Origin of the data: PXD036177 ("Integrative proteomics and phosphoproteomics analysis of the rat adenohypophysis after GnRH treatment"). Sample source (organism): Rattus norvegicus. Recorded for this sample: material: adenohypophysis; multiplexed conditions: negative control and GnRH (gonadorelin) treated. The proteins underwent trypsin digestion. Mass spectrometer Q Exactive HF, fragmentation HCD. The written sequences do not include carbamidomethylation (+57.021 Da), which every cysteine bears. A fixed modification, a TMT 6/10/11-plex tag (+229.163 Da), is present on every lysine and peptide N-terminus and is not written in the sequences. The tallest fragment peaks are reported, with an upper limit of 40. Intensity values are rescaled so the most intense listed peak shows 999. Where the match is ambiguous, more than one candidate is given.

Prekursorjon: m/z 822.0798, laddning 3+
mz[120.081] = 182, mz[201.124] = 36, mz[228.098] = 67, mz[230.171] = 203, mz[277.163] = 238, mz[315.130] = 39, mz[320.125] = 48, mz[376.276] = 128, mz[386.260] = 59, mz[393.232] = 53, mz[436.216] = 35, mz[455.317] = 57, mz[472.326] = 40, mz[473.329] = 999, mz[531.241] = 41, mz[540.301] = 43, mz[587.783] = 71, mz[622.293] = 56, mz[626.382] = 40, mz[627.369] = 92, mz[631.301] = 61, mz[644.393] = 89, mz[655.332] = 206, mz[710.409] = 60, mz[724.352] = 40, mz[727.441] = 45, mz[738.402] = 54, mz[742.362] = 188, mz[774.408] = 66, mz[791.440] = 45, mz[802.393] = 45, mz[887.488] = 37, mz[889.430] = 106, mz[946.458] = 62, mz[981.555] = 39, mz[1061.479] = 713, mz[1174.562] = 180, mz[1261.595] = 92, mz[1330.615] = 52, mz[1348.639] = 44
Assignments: nothing assigned
Putative peptide: no peptide assigned
Precursor neutral mass: 2463.218 Da